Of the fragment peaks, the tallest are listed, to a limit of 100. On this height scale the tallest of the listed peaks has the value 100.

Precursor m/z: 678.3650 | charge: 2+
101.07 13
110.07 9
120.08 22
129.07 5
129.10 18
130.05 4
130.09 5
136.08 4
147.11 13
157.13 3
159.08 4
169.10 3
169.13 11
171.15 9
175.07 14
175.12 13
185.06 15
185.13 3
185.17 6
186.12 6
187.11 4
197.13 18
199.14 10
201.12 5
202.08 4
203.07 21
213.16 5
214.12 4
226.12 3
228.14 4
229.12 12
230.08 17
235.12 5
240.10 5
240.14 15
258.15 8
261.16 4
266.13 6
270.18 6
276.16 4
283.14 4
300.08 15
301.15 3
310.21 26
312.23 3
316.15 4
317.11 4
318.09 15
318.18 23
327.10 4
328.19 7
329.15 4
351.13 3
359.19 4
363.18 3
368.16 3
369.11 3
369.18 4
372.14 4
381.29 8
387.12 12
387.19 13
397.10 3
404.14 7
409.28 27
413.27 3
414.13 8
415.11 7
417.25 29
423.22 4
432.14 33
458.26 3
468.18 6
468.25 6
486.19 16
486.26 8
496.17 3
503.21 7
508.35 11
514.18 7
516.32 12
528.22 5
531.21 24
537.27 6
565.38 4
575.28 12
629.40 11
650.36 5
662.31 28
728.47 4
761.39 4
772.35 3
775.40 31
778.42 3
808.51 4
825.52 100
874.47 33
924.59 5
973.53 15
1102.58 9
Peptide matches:
1. DSDNVPVLVVGNK (0.99)
PTMs: none | Precursor mass error: +4.6 ppm | Matched intensity: 48% | Backbone bonds with an ion: 11 of 12 | Source protein: Ras-like protein 1 (RAS1, Q59XU5) | Residues: 106-118 | Taxon: Candida albicans | Residues whose order the peaks leave open: D1-S2
Peak labels: 825.52: y8, 432.14: b4, 417.25: y4, 409.28: internal-VPVL, 310.21: internal-PVL, 531.21: b5, 318.18: y3, 203.07: b2, 129.10: y1-H2O, 318.09: b3, 300.08: b3-H2O, 185.06: b2-H2O, 175.07: a2, 147.11: y1, 516.32: y5, 629.40: y6, 508.35: internal-PVLVV, 414.13: b4-H2O, 404.14: a4, 415.11: b4-NH3, 503.21: a5, 514.18: b5-NH3, 924.59: y9, 130.09: y1-NH3, 728.47: y7, 261.16: y2, 329.15: internal-DNV, 317.11: internal-SDN, 565.38: internal-PVLVVG, 301.15: y3-NH3, 413.27: y8 2+, 312.23: internal-VLV
Further peaks fit a co-eluting peptide: FPHQFDTQQQQLNFEK (3+), giving 276.16: y2, 423.22: y3, 537.27: y4, 650.36: y5, 772.35: b6

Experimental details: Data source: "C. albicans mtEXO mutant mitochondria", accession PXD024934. The sample under study is from Candida albicans. Protein cleavage by trypsin. Setup: LTQ Orbitrap Elite, HCD.